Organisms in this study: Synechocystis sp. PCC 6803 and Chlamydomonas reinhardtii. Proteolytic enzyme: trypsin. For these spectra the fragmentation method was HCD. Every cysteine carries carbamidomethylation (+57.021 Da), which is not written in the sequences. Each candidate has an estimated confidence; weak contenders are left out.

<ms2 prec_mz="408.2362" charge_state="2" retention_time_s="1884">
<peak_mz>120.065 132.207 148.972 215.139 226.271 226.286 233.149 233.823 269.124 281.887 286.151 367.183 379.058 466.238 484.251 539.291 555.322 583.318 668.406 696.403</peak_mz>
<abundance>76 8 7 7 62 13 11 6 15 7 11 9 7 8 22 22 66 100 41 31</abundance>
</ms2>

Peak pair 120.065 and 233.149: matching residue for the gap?
The peaks are 113.084 apart, matching leucine or isoleucine (L/I) with residue mass 113.084.

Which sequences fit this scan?
ERPTVIT, 99%

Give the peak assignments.
y1 120.065
y2 233.149
b2 286.151
b4 484.251
b5 583.318
b6 696.403
y2-H2O 215.139
y6-H2O 668.406
b2-NH3 269.124
b4-H2O 466.238
a5 555.322